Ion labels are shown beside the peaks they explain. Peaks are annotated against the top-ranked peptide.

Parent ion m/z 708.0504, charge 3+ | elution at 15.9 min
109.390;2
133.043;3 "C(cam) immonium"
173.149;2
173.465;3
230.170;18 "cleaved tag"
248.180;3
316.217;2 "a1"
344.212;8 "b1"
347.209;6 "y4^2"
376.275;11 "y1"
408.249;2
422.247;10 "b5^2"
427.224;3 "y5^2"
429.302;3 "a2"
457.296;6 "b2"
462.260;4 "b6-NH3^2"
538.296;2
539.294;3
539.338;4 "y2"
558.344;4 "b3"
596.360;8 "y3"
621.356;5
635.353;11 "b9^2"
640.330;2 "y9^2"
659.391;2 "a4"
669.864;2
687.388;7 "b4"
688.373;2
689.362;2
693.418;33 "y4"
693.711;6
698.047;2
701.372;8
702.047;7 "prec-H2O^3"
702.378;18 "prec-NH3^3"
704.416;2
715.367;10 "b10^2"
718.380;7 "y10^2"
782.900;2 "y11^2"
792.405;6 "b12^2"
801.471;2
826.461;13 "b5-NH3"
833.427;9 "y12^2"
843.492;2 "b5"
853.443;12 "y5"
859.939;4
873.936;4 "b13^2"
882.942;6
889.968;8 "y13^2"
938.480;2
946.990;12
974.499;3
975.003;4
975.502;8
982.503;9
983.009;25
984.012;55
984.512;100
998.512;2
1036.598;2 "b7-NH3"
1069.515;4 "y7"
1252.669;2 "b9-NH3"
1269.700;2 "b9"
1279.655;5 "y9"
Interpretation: [TMT6plex]-NITERPLSEC[Carbamidomethyl]PGYK[TMT6plex]
Estimated probability: 99%
Chemical formula: C87[13C]8H154N22[15N]2O28S
Share of listed intensity explained: 48%
Taxon: Chaetomium thermophilum
Neutral mass: 2121.129 Da
Specificity: one end was not made by the enzyme
Stretches of unproven order: P6-L7, S8-E9

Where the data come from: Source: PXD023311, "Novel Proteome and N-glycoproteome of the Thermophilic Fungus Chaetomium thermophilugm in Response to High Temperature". Source species: Thermochaetoides thermophila. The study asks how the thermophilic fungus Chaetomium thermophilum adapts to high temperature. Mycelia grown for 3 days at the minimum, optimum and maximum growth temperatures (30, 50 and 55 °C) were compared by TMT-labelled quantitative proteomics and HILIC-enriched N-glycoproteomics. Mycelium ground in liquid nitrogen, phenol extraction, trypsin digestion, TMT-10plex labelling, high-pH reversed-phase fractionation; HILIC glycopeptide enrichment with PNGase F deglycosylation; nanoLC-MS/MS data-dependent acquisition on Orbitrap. Digested with trypsin. Instrument = Q Exactive Plus; fragmentation = HCD.